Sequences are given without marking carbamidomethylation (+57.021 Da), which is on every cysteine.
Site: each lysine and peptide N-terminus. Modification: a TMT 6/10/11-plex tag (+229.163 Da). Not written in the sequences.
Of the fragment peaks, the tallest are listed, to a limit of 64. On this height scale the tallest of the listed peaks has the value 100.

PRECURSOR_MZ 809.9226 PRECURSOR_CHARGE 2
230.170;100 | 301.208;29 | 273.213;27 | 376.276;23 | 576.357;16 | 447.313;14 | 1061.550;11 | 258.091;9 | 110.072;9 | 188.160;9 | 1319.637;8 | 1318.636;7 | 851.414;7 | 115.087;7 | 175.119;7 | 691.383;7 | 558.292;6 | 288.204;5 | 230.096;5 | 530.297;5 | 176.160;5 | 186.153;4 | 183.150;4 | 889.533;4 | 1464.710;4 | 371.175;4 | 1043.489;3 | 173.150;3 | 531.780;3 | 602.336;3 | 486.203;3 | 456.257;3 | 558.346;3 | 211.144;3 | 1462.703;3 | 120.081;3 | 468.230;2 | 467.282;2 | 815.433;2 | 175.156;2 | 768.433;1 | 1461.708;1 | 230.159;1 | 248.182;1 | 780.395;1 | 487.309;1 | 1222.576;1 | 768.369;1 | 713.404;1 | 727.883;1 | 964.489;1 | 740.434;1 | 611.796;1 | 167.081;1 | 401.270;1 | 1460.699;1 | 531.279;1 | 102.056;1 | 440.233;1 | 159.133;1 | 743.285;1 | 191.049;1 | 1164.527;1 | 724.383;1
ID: APCPLCDEAK
Chance of being right: 99%
Formula: C63[13C]8H117N15[15N]2O21S2 | Mass error: +2.8 ppm | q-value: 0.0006 | Protein: Glutaredoxin-like protein C5orf63 homolog (Q9CWB7) | Position in protein: 38-47 | Taxon: Mus musculus | Precursor neutral mass: 1617.831 Da | Stretches of unproven order: P2-C3, P4-L5
Ions assigned: 376.276 is y1, 447.313 is y2, 576.357 is y3, 691.383 is y4, 851.414 is y5, 1061.550 is y7, 531.279 is y7 2+, 1318.636 is y9, 301.208 is b1, 558.292 is b3, 768.433 is b5, 1043.489 is b7, 558.346 is y3-H2O, 273.213 is a1, 530.297 is a3, 740.434 is a5, 183.150 is int. PL-CO, 211.144 is int. PL, 230.096 is int. PC-CO, 258.091 is int. PC, 371.175 is int. CPL, 468.230 is int. PCPL, 486.203 is int. PLCD, 743.285 is int. PCPLCD, 102.056 is Imm-E, 230.170 is tag ion, 1319.637 is y9 13C

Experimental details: Sample origin: Mus musculus. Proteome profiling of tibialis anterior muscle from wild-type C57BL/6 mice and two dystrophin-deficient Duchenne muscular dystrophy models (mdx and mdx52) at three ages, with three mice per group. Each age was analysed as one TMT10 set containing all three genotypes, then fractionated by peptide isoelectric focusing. Sample details: strain: C57BL/6 background; material: tibialis anterior muscle; health: mixed: healthy and Duchenne muscular dystrophy models; time: 16 weeks of age; multiplexed genotypes: wild type, mdx, mdx52 (3 mice each); fraction: IEF fraction 46. Digested with trypsin. The measurements used Q Exactive as the mass spectrometer and HCD for fragmentation.